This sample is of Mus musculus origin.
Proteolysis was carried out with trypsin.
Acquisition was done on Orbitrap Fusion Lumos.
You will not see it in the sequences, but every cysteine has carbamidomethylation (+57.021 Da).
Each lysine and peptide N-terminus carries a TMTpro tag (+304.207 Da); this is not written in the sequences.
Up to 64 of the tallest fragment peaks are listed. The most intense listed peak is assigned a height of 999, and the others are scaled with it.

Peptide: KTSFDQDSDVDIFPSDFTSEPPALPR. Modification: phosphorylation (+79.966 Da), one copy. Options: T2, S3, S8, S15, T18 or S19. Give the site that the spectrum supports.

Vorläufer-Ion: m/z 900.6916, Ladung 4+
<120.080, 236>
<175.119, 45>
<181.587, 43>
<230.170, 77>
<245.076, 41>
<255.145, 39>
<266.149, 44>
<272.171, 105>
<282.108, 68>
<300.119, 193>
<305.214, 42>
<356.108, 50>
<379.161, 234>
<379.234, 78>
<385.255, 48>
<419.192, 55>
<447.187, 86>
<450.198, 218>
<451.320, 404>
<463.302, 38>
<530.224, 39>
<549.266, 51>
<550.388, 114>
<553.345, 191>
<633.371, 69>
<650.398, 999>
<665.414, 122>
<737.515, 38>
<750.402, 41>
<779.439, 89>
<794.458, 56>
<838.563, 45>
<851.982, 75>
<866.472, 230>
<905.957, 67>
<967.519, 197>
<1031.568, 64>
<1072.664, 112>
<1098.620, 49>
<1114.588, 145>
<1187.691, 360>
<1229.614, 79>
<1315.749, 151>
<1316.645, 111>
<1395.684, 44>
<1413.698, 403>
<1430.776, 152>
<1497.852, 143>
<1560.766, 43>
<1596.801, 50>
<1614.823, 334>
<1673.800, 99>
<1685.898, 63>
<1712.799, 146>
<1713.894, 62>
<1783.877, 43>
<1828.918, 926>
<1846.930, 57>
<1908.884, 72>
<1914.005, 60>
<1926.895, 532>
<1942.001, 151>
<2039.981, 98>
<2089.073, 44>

The peptide is KTSFDQDS[+79.9663]DVDIFPSDFTSEPPALPR; the site is S8. With the modification on S8 there is a fit to b5 at 1187.691, b6 at 1315.749 and b7 at 1430.776; with it on S3 there is not. Compatible with b5 at 1187.691, b6 at 1315.749 and b7 at 1430.776: S8. Not compatible: T2. Checked against y13 at 1413.698, b9 at 1712.799 and b11 at 1926.895: S8 fits, no fit for S15.

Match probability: 0.99
Fragment ions: y1 = 175.119 | y2 = 272.171 | y3 = 385.255 | y5 = 553.345 | y6 = 650.398 | y7 = 779.439 | y8 = 866.472 | y9 = 967.519 | y10 = 1114.588 | y11 = 1229.614 | y12 = 1316.645 | y13 = 1413.698 | y14 = 1560.766 | b1 = 737.515 | b2 = 838.563 | b3++ = 463.302 | b4 = 1072.664 | b5 = 1187.691 | b6 = 1315.749 | b7 = 1430.776 | b9 = 1712.799 | b11 = 1926.895 | b12 = 2039.981 | y2-NH3 = 255.145 | y6-NH3 = 633.371 | y13-H2O = 1395.684 | b8-H3PO4++ = 750.402 | b9-H3PO4 = 1614.823 | b10-H3PO4 = 1713.894 | b11-H3PO4 = 1828.918 | b11-H2O = 1908.884 | b12-H3PO4 = 1942.001 | b13-H3PO4 = 2089.073 | internal-PPA = 266.149 | internal-PSD-H2O = 282.108 | internal-PSD = 300.119 | internal-PPAL = 379.234 | internal-FPSD = 447.187 | immonium F = 120.080 | intact tag = 305.214